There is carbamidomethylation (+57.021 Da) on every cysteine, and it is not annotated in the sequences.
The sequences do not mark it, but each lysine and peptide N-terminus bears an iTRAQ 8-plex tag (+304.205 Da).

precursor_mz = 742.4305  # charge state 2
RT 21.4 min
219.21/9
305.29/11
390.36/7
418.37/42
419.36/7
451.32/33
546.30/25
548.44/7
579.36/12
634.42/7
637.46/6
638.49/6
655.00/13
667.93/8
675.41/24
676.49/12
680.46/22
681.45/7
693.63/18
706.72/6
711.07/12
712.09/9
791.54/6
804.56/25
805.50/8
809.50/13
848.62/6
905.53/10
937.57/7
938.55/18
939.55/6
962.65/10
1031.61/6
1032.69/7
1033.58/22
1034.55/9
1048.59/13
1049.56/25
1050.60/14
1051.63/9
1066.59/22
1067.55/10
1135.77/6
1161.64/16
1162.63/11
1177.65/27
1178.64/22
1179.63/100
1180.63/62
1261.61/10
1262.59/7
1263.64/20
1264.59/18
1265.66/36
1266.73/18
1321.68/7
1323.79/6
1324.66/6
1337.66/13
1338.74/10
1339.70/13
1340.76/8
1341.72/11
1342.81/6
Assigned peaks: y1 +K = 451.32 | y3 +GA = 579.36 | y4 +T = 680.46 | y5 +E = 809.50 | y6 +E = 938.55 | y7 +Q = 1066.59 | b1 +L = 418.37 | b2 +Q = 546.30 | b3 +E = 675.41 | b4 +E = 804.56 | b5 +T = 905.53 | b6 +G = 962.65 | b7 +A = 1033.58 | y5-H2O = 791.54 | y7-H2O = 1048.59 | y7-NH3 = 1049.56 | a1 = 390.36 | b1 iso1 = 419.36 | b3 iso1 = 676.49 | y4 iso1 = 681.45 | b4 iso1 = 805.50 | y6 iso1 = 939.55 | b7 iso1 = 1034.55 | y7-NH3 iso1 = 1050.60 | y7 iso1 = 1067.55
Best candidate: LQEETGAK (prob. 0.95)
Precursor mass error: -2.6 ppm
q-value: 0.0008
Observed mass: 1482.846 Da
Residues whose order the peaks leave open: none

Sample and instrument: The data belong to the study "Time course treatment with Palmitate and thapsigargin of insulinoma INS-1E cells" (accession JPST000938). Biological source: Rattus rattus. Conditions of this sample: material: INS-1E insulinoma cells; strain: INS-1E. Protease for the digest: trypsin. Mass spectrometer LTQ Orbitrap Velos, fragmentation CID. MS2 resolution: low (0.5 m/z tolerance).